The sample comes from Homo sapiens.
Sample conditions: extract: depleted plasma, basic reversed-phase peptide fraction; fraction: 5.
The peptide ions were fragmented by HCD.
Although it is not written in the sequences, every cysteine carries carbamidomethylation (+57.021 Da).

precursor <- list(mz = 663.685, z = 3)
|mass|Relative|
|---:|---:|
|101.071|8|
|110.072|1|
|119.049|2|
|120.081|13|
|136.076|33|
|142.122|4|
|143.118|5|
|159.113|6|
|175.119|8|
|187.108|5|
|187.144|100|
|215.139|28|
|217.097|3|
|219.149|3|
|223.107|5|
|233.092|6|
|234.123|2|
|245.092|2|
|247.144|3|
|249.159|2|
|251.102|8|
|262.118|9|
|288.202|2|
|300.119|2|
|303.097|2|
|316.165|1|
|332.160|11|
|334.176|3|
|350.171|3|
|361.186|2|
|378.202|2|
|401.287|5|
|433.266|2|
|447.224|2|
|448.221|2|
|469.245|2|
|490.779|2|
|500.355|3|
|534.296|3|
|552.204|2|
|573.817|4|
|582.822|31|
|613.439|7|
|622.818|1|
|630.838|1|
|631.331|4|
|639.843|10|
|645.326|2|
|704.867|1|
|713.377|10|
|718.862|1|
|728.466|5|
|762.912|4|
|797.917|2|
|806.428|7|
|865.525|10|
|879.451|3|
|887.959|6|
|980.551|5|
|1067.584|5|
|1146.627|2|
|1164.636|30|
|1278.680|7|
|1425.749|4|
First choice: TLYSVFNPSDHDLVLIR [firm, 99%]
PTMs: none | Molecular formula: C91H141N23O27 | Intensity explained: 93% | Source protein: Hepatocyte growth factor activator serine protease (HGFAC, Q04756) | Species: Homo sapiens
Fragment assignments: 110.072 immonium H, 120.081 immonium F, 136.076 immonium Y, 159.113 int. SV-CO, 175.119 y1, 187.108 int. SV, 187.144 a2, 215.139 b2, 219.149 int. VF-CO, 223.107 int. YS-CO, 233.092 int. YS-H2O, 234.123 int. FN-CO, 247.144 int. VF, 251.102 int. YS, 262.118 int. FN, 288.202 y2, 300.119 int. PSD, 316.165 int. SVF-H2O, 332.160 int. YSV-H2O, 334.176 int. SVF, 350.171 int. YSV, 361.186 int. VFN, 378.202 b3, 401.287 y3, 433.266 y7²⁺, 447.224 b4-H2O, 448.221 int. SVFN, 490.779 y8²⁺, 500.355 y4, 534.296 y9²⁺, 552.204 int. PSDHD, 573.817 y10-H2O²⁺, 582.822 y10²⁺, 613.439 y5, 630.838 y11-H2O²⁺, 631.331 y11-NH3²⁺, 639.843 y11²⁺, 704.867 y12-NH3²⁺, 713.377 y12²⁺, 728.466 y6, 762.912 y13²⁺, 797.917 y14-NH3²⁺, 806.428 y14²⁺, 865.525 y7, 879.451 y15-NH3²⁺, 887.959 y15²⁺, 980.551 y8, 1067.584 y9, 1146.627 y10-H2O, 1164.636 y10, 1278.680 y11, 1425.749 y12